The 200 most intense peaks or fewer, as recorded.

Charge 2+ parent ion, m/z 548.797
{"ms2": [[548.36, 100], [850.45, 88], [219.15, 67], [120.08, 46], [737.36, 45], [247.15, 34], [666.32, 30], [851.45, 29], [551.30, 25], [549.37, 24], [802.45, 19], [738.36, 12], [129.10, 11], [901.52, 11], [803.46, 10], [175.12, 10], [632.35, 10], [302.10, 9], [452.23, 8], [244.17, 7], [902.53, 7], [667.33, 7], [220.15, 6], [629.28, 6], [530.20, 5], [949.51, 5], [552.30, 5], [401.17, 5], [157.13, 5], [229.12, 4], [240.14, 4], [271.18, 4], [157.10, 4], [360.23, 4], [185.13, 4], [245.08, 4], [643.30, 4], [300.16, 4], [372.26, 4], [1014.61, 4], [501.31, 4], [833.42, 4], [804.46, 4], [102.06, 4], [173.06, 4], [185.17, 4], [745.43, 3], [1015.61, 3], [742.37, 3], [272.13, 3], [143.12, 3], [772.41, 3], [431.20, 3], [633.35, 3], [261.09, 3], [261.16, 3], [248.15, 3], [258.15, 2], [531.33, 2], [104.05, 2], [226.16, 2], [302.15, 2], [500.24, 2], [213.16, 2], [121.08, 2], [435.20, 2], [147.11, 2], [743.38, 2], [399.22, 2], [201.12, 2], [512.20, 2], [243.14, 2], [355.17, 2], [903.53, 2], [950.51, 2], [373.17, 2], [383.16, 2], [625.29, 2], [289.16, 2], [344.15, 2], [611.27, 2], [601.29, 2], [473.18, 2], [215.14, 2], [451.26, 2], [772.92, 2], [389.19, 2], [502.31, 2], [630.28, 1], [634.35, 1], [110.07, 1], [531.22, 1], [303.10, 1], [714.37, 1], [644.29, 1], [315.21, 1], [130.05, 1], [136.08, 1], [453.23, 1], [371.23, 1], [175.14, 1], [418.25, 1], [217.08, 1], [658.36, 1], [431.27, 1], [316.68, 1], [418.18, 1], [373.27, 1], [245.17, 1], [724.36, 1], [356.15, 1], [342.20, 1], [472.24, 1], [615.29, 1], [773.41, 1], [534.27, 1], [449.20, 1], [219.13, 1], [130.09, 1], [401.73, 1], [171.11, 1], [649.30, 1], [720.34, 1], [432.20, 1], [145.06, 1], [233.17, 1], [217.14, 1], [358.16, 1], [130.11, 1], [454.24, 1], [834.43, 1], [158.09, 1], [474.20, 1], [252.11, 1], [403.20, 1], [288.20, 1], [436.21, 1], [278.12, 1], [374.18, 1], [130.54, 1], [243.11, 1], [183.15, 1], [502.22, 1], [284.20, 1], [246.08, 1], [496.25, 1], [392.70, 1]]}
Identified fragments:
y1+ +R 175.12
y2+ +N 289.16
y3+ +Y 452.23
y4+ +V 551.30
y5+ +D 666.32
y6+ +A 737.36
y7+ +L 850.45
y8+ +V 949.51
b2+ +FV 247.15
b3+ +L 360.23
b4+ +A 431.27
y1-NH3+ 158.09
y3-NH3+ 435.20
y4-NH3+ 534.27
y5-NH3+ 649.30
y6-NH3+ 720.34
y7-NH3+ 833.42
a2+ 219.15
internal LA-CO 157.13
internal LA 185.13
internal VL-CO 185.17
internal VL 213.16
internal VLA 284.20
internal LAD 300.16
internal VLAD 399.22
internal ADVY 449.20
F immonium 120.08
Y immonium 136.08
F immonium M+1 121.08
a2+ M+1 220.15
b2+ M+1 248.15
y3+ M+1 453.23
y4+ M+1 552.30
y5+ M+1 667.33
y6+ M+1 738.36
y7-NH3+ M+1 834.43
y7+ M+1 851.45
y8+ M+1 950.51
Peptide call: FVLADVYNR (0.99)
Chemical formula: C51H77N13O14 | Explained intensity: 54% | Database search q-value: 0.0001 | Protein match: Sel1 repeat family protein (C3Y92_10485, A0A4P6HNL4) | Location: 107-115 | Residues whose order the peaks leave open: none

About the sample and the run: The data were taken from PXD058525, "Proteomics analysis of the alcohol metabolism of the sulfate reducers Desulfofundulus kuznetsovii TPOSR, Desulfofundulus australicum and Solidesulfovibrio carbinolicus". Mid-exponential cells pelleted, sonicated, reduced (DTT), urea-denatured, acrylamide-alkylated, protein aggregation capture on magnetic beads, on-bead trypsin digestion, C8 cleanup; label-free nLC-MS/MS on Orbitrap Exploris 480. Conditions of this sample: material: cells; genotype: wild type; treatment: electron donor: methanol; dose: 20 mM; medium: sulfate basal medium with cobalt and vitamin B12; time: mid-exponential phase. Digestion enzyme: trypsin. Instrument = Orbitrap Exploris 480; fragmentation = HCD.